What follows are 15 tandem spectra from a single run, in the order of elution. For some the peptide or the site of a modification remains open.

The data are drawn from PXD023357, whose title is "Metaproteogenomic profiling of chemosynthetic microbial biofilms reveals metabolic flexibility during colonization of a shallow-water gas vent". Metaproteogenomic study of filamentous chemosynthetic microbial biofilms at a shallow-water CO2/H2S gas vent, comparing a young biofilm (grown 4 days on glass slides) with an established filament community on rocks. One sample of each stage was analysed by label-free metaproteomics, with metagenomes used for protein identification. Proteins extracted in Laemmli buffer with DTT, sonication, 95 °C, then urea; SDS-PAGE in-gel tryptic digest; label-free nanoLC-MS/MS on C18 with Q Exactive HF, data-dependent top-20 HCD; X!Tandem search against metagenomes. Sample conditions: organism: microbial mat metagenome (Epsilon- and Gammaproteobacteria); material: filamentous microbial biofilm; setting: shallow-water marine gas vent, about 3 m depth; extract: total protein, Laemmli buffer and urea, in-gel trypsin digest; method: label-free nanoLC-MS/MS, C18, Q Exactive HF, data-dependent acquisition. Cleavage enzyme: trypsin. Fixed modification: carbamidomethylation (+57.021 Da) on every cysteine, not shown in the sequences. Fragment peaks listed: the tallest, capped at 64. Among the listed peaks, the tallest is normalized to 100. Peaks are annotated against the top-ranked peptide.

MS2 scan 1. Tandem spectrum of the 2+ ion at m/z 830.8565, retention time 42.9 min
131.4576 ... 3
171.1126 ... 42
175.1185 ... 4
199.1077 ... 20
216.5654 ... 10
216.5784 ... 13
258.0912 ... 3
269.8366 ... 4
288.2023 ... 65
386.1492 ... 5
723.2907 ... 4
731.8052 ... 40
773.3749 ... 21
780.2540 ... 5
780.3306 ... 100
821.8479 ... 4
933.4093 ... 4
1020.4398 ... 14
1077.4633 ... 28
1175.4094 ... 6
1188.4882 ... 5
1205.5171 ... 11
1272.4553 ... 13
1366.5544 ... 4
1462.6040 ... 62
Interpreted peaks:
171.1126 → a2
175.1185 → y1
199.1077 → b2
258.0912 → int PC
288.2023 → y2
386.1492 → int PCQ
723.2907 → y13-NH3++
731.8052 → y13++
773.3749 → y7
780.3306 → y14++
821.8479 → p-H2O++
933.4093 → y8
1020.4398 → y9
1077.4633 → y10
1188.4882 → y11-NH3
1205.5171 → y11
1462.6040 → y13
Sequence: TPPCQGSCPSGEDIR - almost certain

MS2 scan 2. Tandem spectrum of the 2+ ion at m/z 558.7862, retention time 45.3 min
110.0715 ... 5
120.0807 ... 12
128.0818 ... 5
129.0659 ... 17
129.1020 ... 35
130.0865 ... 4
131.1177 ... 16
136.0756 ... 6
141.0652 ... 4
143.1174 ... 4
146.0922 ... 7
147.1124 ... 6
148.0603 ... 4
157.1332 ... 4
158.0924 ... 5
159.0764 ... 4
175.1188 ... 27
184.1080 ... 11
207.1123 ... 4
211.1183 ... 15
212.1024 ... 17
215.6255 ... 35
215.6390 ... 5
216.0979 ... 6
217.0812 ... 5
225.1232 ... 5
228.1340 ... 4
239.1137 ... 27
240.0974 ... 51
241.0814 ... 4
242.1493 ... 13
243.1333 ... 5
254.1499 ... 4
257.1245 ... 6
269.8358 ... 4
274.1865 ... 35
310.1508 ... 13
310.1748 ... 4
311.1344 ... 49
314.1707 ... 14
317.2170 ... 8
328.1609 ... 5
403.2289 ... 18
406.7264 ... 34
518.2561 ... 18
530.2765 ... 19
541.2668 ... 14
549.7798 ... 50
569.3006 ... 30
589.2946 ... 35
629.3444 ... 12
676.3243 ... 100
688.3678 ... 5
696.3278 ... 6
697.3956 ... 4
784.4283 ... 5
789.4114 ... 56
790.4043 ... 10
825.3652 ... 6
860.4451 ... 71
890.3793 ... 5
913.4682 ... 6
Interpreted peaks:
141.0652 → int SA-H2O
158.0924 → y1-NH3
159.0764 → int SA
175.1188 → y1
239.1137 → b2-H2O
240.0974 → b2-NH3
257.1245 → b2
274.1865 → y2
310.1508 → b3-H2O
311.1344 → b3-NH3
328.1609 → b3
403.2289 → y3
518.2561 → y4
549.7798 → p-H2O++
589.2946 → y5
676.3243 → y6
696.3278 → b7-H2O
789.4114 → y7
825.3652 → b8-H2O
860.4451 → y8
Sequence: QQALSADEVR - almost certain

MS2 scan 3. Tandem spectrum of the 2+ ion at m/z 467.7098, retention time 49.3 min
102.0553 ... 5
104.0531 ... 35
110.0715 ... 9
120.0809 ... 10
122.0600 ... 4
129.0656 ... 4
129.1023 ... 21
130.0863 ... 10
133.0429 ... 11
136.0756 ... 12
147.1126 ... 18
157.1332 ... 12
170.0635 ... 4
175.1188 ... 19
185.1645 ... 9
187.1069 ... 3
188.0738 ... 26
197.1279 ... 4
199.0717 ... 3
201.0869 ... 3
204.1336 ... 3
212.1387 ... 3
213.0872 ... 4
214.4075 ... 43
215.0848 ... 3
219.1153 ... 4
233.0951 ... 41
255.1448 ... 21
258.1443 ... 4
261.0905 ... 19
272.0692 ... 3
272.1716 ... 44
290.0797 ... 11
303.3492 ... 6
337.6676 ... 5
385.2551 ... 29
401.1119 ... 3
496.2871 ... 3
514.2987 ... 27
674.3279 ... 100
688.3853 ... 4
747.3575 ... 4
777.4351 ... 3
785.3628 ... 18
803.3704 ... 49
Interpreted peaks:
102.0553 → E immonium
104.0531 → M immonium
133.0429 → C(cam) immonium
175.1188 → y1
233.0951 → a2
255.1448 → y2-NH3
261.0905 → b2
272.0692 → int EC-H2O
272.1716 → y2
290.0797 → int EC
337.6676 → y5++
385.2551 → y3
496.2871 → y4-H2O
514.2987 → y4
674.3279 → y5
785.3628 → y6-H2O
803.3704 → y6
Sequence: MECEIPR - about even; else MECELPR - about even

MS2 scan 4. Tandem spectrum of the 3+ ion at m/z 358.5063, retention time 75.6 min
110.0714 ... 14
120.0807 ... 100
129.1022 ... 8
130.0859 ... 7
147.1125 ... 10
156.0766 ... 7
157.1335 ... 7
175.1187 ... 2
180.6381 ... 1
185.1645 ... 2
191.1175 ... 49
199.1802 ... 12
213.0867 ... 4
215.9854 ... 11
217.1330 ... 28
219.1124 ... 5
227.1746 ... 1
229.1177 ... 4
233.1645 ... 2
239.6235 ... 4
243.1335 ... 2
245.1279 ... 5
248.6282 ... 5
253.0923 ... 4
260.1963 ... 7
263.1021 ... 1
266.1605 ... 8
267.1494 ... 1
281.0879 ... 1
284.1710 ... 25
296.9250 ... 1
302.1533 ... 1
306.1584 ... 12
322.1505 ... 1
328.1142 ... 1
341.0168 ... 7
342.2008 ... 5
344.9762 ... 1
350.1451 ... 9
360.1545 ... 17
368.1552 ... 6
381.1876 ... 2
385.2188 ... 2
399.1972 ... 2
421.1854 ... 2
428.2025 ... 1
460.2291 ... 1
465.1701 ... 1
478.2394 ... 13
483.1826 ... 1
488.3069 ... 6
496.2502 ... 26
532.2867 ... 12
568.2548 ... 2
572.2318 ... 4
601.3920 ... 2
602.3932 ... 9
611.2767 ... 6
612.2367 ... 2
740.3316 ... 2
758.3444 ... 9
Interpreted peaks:
110.0714 → H immonium
120.0807 → F immonium
129.1022 → y1-H2O
130.0859 → y1-NH3
147.1125 → y1
191.1175 → a2
213.0867 → int DP
217.1330 → int FP-CO
219.1124 → b2
239.6235 → y4-H2O++
245.1279 → int FP
248.6282 → y4++
253.0923 → int DH
263.1021 → int FD
266.1605 → y2-H2O
284.1710 → y2
328.1142 → int DPD
350.1451 → int PDH
360.1545 → int PFD
381.1876 → y3-H2O
399.1972 → y3
428.2025 → y7++
465.1701 → int DPDH
478.2394 → y4-H2O
496.2502 → y4
572.2318 → int PFDPD
611.2767 → y5
740.3316 → y6-H2O
758.3444 → y6
Sequence: AFPFDPDHK - almost certain

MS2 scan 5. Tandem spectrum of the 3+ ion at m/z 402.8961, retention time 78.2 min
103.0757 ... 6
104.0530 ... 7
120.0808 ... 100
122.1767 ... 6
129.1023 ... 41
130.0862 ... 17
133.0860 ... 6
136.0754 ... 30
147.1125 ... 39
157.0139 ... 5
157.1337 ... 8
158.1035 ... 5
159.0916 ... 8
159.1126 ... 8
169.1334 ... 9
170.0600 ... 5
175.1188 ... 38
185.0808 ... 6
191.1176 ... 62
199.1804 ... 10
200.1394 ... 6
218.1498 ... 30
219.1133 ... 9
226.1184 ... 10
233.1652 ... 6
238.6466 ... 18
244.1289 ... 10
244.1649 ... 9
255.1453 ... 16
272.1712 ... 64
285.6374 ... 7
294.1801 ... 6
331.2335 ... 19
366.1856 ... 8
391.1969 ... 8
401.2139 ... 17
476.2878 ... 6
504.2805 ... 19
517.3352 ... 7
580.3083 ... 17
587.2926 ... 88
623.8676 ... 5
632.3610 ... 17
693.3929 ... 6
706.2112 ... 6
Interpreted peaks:
120.0808 → F immonium
129.1023 → y1-H2O
130.0862 → y1-NH3
147.1125 → y1
200.1394 → y2-H2O
218.1498 → y2
226.1184 → b2-H2O
244.1289 → b2
331.2335 → y3
391.1969 → b3
476.2878 → a4
504.2805 → b4
517.3352 → y5
632.3610 → y6
Sequence: KDFIADSVIAK - almost certain

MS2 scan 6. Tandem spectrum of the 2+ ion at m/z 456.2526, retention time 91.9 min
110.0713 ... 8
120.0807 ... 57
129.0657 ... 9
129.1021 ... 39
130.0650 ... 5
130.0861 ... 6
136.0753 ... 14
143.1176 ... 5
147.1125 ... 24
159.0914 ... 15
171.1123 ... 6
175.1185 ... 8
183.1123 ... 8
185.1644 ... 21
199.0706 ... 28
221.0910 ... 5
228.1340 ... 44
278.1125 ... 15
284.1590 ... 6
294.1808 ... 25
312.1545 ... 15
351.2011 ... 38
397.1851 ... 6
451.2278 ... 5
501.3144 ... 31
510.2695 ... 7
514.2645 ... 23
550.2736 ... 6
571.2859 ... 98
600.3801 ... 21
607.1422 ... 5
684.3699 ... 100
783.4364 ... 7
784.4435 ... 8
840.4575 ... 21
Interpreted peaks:
120.0807 → F immonium
129.0657 → b2
129.1021 → y1-H2O
130.0861 → y1-NH3
136.0753 → Y immonium
143.1176 → int LG-CO
147.1125 → y1
171.1123 → int LG
221.0910 → int GY
228.1340 → b3
278.1125 → int GYG
294.1808 → y2
351.2011 → y3
514.2645 → y4
571.2859 → y5
684.3699 → y6
783.4364 → y7
840.4575 → y8
Sequence: AGVLGYGFK - almost certain

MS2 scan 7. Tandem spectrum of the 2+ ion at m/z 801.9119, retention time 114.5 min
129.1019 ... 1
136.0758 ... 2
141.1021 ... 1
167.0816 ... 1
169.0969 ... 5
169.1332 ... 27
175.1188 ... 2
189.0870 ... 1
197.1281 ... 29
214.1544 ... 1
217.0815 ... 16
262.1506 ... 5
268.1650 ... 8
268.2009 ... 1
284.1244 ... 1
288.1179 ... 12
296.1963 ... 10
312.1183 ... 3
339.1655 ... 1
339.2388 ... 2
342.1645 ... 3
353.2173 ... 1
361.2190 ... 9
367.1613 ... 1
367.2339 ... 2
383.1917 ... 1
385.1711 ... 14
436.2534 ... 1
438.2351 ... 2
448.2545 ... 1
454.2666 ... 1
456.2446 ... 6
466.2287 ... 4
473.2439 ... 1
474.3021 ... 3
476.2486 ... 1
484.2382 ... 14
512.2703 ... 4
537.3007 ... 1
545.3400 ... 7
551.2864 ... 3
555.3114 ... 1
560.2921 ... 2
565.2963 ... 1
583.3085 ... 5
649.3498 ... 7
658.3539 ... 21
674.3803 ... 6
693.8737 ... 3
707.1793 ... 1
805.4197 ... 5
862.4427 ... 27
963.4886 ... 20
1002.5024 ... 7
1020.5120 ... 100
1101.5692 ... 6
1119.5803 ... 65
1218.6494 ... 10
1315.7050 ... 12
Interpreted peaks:
141.1021 → int AP-CO
169.0969 → int AP
169.1332 → int PV-CO
175.1188 → y1
189.0870 → a2
197.1281 → int PV
217.0815 → b2
262.1506 → y2
268.1650 → int APV
284.1244 → int DAP
288.1179 → b3
296.1963 → int PVV
353.2173 → int PVVG
361.2190 → y3
367.1613 → b4-H2O
367.2339 → int APVV
383.1917 → int DAPV
385.1711 → b4
454.2666 → int PVVGT
456.2446 → a5
466.2287 → b5-H2O
473.2439 → y9-H2O++
474.3021 → y4
484.2382 → b5
545.3400 → y5
551.2864 → y11-H2O++
555.3114 → a6
560.2921 → y11++
565.2963 → b6-H2O
583.3085 → b6
649.3498 → y13-H2O++
658.3539 → y13++
674.3803 → y6
693.8737 → y14++
805.4197 → y7
862.4427 → y8
963.4886 → y9
1002.5024 → y10-H2O
1020.5120 → y10
1101.5692 → y11-H2O
1119.5803 → y11
1218.6494 → y12
1315.7050 → y13
Sequence: TDAPVVGTGMEAIVSR - almost certain

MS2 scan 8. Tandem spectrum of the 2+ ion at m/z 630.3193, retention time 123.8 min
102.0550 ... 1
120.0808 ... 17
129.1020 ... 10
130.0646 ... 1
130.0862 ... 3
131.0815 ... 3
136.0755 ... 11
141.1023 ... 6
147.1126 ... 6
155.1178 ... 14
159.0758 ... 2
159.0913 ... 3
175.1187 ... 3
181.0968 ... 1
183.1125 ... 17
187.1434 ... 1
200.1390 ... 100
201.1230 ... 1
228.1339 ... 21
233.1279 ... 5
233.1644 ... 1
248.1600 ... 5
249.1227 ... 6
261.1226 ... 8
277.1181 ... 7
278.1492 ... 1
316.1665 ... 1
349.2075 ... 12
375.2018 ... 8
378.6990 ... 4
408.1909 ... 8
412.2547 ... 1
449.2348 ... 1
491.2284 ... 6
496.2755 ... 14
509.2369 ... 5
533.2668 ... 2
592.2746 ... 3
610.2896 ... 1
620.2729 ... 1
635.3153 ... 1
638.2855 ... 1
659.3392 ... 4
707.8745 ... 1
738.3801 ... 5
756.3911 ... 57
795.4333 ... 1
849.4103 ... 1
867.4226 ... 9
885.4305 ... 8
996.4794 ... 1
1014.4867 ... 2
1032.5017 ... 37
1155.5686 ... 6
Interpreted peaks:
102.0550 → E immonium
120.0808 → F immonium
129.1020 → y1-H2O
130.0862 → y1-NH3
136.0755 → Y immonium
147.1126 → y1
200.1390 → a2
228.1339 → b2
233.1279 → int PY-CO
248.1600 → y2
249.1227 → int FT
261.1226 → int PY
277.1181 → int FE
349.2075 → y3
375.2018 → b3
378.6990 → y6++
408.1909 → int PYF
496.2755 → y4
509.2369 → int PYFT
610.2896 → int PYFTT
659.3392 → y5
738.3801 → y6-H2O
756.3911 → y6
867.4226 → y7-H2O
885.4305 → y7
1014.4867 → y8-H2O
1032.5017 → y8
Sequence: NIFEPYFTTK - almost certain

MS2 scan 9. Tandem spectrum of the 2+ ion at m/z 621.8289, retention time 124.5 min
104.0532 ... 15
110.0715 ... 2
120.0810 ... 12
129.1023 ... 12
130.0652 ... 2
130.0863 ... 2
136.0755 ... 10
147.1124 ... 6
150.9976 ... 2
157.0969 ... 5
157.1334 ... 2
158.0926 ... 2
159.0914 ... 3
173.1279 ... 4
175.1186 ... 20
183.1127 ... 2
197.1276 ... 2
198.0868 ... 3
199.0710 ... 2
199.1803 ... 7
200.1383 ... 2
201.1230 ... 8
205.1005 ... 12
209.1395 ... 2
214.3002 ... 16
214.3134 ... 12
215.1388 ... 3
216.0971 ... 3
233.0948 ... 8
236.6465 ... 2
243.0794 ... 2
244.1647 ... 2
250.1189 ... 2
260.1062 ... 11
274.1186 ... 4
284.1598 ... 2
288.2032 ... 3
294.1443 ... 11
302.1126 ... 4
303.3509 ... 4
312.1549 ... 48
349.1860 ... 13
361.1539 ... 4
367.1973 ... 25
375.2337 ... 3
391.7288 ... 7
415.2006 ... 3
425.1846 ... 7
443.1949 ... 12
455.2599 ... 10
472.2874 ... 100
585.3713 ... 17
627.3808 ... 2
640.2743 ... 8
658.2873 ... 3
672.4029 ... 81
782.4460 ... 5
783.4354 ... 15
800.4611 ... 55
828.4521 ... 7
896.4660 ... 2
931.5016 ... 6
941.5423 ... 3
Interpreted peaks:
104.0532 → M immonium
158.0926 → y1-NH3
173.1279 → int VT-CO
175.1186 → y1
183.1127 → a2
198.0868 → int QS-H2O
201.1230 → int VT
205.1005 → int TM-CO
216.0971 → int QS
233.0948 → int TM
260.1062 → int MQ
284.1598 → a3
288.2032 → y2
294.1443 → b3-H2O
312.1549 → b3
361.1539 → int TMQ
375.2337 → y3
391.7288 → y7-H2O++
415.2006 → a4
425.1846 → b4-H2O
443.1949 → b4
455.2599 → y4-NH3
472.2874 → y4
585.3713 → y5
640.2743 → b6-H2O
658.2873 → b6
672.4029 → y6
782.4460 → y7-H2O
783.4354 → y7-NH3
800.4611 → y7
931.5016 → y8
Sequence: [Gln->pyro-Glu]-QVTMQSLPSIR - almost certain

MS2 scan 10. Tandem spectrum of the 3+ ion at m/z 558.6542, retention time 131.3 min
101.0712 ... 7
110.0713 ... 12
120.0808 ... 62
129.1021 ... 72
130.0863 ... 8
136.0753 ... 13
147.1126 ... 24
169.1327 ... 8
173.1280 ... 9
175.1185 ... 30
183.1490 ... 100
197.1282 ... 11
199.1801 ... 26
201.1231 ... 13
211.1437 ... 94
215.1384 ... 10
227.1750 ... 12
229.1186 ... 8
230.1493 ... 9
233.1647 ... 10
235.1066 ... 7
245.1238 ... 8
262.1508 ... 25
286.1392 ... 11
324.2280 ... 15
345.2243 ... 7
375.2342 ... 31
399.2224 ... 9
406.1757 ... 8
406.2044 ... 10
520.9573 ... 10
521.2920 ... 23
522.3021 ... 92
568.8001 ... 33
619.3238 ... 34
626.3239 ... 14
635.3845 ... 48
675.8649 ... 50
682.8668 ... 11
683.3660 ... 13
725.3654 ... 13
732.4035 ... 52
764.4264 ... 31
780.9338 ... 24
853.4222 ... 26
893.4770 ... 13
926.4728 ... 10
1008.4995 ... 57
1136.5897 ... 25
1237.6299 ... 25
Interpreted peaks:
120.0808 → F immonium
173.1280 → int LS-CO
175.1185 → y1
183.1490 → a2
197.1282 → int LT-H2O
199.1801 → int LL-CO
201.1231 → int LS
211.1437 → b2
215.1384 → int LT
227.1750 → int LL
229.1186 → int EV
230.1493 → int TK
245.1238 → y2-NH3
262.1508 → y2
324.2280 → b3
375.2342 → y3
520.9573 → y13+++
522.3021 → y4
568.8001 → y9++
619.3238 → y10++
675.8649 → y11++
732.4035 → y12++
780.9338 → y13++
1008.4995 → y8
1136.5897 → y9
1237.6299 → y10
Sequence: IPLLTKEEEVFLSR - almost certain

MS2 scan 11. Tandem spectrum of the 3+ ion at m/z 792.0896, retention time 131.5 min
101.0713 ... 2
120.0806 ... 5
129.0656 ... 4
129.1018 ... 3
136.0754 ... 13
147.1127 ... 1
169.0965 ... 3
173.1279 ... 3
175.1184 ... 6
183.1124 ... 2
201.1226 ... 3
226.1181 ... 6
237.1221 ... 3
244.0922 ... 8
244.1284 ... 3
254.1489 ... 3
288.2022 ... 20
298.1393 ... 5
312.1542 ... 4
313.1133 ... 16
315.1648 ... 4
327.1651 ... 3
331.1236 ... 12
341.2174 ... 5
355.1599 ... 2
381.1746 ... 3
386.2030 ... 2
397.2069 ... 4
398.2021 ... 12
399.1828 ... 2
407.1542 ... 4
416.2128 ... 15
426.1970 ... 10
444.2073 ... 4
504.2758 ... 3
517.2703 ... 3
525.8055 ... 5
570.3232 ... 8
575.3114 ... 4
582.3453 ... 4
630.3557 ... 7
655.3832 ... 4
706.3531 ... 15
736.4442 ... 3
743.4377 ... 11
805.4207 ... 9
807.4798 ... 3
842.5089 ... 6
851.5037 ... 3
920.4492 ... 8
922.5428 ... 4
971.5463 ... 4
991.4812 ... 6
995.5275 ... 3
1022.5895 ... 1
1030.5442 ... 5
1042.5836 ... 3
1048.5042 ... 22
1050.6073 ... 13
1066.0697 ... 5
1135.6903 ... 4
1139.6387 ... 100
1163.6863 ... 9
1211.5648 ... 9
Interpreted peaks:
101.0713 → Q immonium
136.0754 → Y immonium
175.1184 → y1
226.1181 → b3-H2O
244.1284 → b3
288.2022 → y2
315.1648 → b4
386.2030 → b5
407.1542 → int YGAD
504.2758 → y4
525.8055 → b11++
575.3114 → y5
582.3453 → b12++
655.3832 → b7
706.3531 → y6
805.4207 → y7
851.5037 → b9
920.4492 → y8
922.5428 → b10
991.4812 → y9
1030.5442 → y19++
1048.5042 → y10
1050.6073 → b11
1066.0697 → y20++
1135.6903 → a12
1163.6863 → b12
1211.5648 → y11
Sequence: GSVAAIRPVAQLYGADVMATDLR - almost certain
Looks chimeric with: AGDSIPAEVILEVNR (2+, m/z 791.93): b2 129.0656, b3 244.0922, b4 331.1236, b5 444.2073, y4 517.2703, y5 630.3557, y6 743.4377, y7 842.5089, y8 971.5463, y9 1042.5836, y10 1139.6387

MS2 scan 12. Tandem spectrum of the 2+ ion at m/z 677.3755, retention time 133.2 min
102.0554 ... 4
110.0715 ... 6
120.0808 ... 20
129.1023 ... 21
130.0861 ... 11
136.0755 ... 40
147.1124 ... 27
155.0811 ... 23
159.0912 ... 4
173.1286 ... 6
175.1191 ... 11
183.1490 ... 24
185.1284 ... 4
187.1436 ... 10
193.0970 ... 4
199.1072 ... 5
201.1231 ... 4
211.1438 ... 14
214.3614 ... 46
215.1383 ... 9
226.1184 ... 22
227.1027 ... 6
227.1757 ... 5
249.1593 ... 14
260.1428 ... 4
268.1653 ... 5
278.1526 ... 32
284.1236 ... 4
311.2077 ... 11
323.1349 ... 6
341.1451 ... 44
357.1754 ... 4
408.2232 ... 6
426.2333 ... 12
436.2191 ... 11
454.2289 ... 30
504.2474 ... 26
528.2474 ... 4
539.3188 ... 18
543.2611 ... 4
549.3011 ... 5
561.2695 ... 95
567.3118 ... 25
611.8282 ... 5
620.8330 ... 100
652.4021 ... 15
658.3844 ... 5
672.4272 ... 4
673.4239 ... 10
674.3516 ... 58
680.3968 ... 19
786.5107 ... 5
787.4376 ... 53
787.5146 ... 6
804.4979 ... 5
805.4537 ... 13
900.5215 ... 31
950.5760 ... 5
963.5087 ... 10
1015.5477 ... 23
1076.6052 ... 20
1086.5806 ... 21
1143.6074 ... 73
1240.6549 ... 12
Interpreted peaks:
102.0554 → E immonium
129.1023 → y1-H2O
130.0861 → y1-NH3
147.1124 → y1
155.0811 → int PG
183.1490 → a2
199.1072 → int PE-CO
211.1438 → b2
226.1184 → int PGA
227.1027 → int PE
227.1757 → int LL
260.1428 → y2-H2O
268.1653 → b3
278.1526 → y2
284.1236 → int GPE
341.1451 → int PGAD
357.1754 → int GADL
426.2333 → a5
436.2191 → b5-H2O
454.2289 → b5
504.2474 → y4
539.3188 → a6
543.2611 → y5-H2O
549.3011 → b6-H2O
561.2695 → y5
567.3118 → b6
611.8282 → y12-H2O++
620.8330 → y12++
652.4021 → a7
674.3516 → y6
680.3968 → b7
787.4376 → y7
900.5215 → y8
1015.5477 → y9
1076.6052 → b11
1086.5806 → y10
1143.6074 → y11
1240.6549 → y12
Sequence: LPGADLLLGPEMK - almost certain

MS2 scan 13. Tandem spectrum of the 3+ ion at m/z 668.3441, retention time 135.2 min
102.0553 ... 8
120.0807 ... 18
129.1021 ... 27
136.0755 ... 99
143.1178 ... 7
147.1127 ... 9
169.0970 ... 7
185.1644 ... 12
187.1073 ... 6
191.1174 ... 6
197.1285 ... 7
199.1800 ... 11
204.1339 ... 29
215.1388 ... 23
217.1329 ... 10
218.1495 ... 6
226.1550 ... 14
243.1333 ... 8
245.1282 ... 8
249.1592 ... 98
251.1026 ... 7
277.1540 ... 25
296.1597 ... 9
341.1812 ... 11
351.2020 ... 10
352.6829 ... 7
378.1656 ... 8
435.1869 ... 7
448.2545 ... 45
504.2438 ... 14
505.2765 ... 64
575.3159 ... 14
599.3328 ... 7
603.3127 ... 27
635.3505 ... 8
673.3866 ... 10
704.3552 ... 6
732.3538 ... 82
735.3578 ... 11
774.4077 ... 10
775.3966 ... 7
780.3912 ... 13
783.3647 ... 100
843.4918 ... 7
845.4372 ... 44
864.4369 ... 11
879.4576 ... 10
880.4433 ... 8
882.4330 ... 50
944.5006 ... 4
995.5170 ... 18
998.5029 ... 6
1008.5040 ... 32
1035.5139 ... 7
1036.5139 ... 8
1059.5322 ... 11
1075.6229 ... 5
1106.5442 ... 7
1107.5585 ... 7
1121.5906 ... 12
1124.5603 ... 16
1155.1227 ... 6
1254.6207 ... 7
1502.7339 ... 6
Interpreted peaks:
102.0553 → E immonium
120.0807 → F immonium
129.1021 → y1-H2O
136.0755 → Y immonium
147.1127 → y1
187.1073 → y2-NH3
204.1339 → y2
215.1388 → int EL-CO
217.1329 → int PF-CO
226.1550 → int PK
243.1333 → int EL
245.1282 → int PF
249.1592 → a2
277.1540 → b2
341.1812 → int PKD
351.2020 → y3
378.1656 → int DYV
435.1869 → int VDYG
448.2545 → y4
504.2438 → int PKDY
505.2765 → y5
603.3127 → y11-H2O++
732.3538 → int PKDYVE
780.3912 → b6
783.3647 → y7
879.4576 → b7
882.4330 → y8
995.5170 → y9
1008.5040 → b8
1106.5442 → y10-H2O
1121.5906 → b9
1124.5603 → y10
Sequence: YLPKDYVELVDYGPFGK - almost certain

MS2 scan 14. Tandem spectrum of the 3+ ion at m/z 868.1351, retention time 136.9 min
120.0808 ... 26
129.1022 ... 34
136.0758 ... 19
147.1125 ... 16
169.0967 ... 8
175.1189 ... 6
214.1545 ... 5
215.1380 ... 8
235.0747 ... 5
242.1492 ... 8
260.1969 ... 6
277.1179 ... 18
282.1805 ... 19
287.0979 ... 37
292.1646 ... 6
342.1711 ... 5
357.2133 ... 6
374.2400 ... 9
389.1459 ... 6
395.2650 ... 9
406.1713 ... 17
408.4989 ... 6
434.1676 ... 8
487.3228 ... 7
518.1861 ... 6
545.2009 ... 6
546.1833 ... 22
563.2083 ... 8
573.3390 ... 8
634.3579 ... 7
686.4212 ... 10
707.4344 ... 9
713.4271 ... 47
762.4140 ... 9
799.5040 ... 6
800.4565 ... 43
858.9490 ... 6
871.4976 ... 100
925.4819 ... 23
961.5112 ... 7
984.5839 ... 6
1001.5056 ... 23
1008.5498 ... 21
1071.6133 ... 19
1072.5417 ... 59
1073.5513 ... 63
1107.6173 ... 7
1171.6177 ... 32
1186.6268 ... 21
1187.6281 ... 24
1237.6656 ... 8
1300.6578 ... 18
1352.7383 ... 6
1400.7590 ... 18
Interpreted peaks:
136.0758 → Y immonium
175.1189 → y1
242.1492 → int IGA
282.1805 → int PAI
292.1646 → b2
357.2133 → y7++
395.2650 → int PAII
573.3390 → b5
686.4212 → b6
713.4271 → y7
799.5040 → b7
800.4565 → y8
871.4976 → y9
984.5839 → y10
1071.6133 → y11
Sequence: KYPAIIILNDNEM[Oxidation]SIASPIGALSR - highly likely

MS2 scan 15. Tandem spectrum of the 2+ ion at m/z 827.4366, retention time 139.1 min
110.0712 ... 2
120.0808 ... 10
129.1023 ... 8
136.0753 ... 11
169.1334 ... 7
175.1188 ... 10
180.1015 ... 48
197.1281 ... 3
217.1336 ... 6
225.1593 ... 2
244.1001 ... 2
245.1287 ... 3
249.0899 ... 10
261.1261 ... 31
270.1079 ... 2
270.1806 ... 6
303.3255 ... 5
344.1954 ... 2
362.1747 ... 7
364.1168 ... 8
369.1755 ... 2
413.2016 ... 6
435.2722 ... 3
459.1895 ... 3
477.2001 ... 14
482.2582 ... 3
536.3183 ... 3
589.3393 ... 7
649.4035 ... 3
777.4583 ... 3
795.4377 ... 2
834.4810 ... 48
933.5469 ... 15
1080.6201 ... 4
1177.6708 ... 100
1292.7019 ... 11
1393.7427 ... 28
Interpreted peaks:
120.0808 → F immonium
175.1188 → y1
197.1281 → b2-CH4SO
217.1336 → int PF-CO
245.1287 → int PF
249.0899 → int M[Oxidation]T
261.1261 → b2
344.1954 → int PFV
362.1747 → b3
364.1168 → int M[Oxidation]TD
413.2016 → b4-CH4SO
435.2722 → y3
459.1895 → b4-H2O
477.2001 → b4
536.3183 → y4
589.3393 → y10++
649.4035 → y5
777.4583 → y6
795.4377 → p-CH4SO++
834.4810 → y7
933.5469 → y8
1080.6201 → y9
1177.6708 → y10
1292.7019 → y11
1393.7427 → y12
Sequence: IM[Oxidation]TDPFVGQLTFIR - almost certain